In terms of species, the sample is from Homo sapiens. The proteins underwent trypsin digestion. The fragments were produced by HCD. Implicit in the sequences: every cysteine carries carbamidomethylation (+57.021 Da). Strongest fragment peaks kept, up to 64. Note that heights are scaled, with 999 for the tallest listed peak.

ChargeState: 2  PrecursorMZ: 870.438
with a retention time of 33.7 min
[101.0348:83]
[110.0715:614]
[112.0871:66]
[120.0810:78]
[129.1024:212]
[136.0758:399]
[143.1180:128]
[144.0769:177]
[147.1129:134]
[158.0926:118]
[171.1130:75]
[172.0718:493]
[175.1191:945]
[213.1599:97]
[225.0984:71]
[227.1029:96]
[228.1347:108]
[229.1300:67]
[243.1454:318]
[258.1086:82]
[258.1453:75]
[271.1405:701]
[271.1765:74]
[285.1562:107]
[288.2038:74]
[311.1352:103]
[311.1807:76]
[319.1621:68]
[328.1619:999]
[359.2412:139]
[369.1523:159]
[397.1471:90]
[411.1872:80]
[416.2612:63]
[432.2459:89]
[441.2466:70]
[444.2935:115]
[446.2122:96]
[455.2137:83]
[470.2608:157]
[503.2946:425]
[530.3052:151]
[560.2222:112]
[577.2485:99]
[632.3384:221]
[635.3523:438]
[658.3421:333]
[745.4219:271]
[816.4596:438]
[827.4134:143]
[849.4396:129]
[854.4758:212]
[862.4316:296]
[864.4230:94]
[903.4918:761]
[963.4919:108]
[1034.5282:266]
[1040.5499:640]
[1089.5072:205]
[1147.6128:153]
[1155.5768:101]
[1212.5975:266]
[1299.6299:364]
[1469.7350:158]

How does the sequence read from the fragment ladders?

Neutral mass 1738.861 Da (precursor m/z 870.438, 2+).

Stepping through the y ions from the C-terminus, beginning from water plus a proton (19.018):
y1 175.1191: +156.1013 = R
y2 288.2038: +113.0847 = L/I
y3 416.2612: +128.0574 = Q
y4 503.2946: +87.0334 = S
y5 632.3384: +129.0438 = E
y6 745.4219: +113.0835 = L/I
y7 816.4596: +71.0377 = A
y8 903.4918: +87.0322 = S
y9 1040.5499: +137.0581 = H
y10 1155.5768: +115.0269 = D
y11 1212.5975: +57.0207 = G
y12 1299.6299: +87.0324 = S
y14 1469.7350: +170.1051 = a gap (could be A + V, or G + L/I, in either order)
Intact peptide (MH+) less the final y ion: 270.13 = a gap (could be N + R, in either order)

With a proton (1.007) as the starting point, the b ladder from the N-terminus reads:
b1 101.0348: +100.0275 = G with the terminal +43.01
b2 172.0718: +71.0370 = A
b3 271.1405: +99.0687 = V
b4 328.1619: +57.0214 = G
b5 441.2466: +113.0847 = L/I

Match: (+43.01)-GAVGLSGDHSALESQIR, calculated mass 1738.860 Da. Caveat: nothing in these steps tells L from I.

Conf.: very high
Peak assignments:
101.0348  b1
110.0715  immonium H
112.0871  immonium R-NH3
143.1180  internal AV-CO
144.0769  a2
158.0926  y1-NH3
171.1130  internal AV
172.0718  b2
175.1191  y1
225.0984  internal HS
228.1347  internal AVG
243.1454  a3
258.1453  internal GLS
271.1405  b3
271.1765  y2-NH3
288.2038  y2
328.1619  b4
397.1471  internal SGDH
416.2612  y3
441.2466  b5
503.2946  y4
632.3384  y5
745.4219  y6
816.4596  y7
903.4918  y8
1040.5499  y9
1155.5768  y10
1212.5975  y11
1299.6299  y12
1469.7350  y14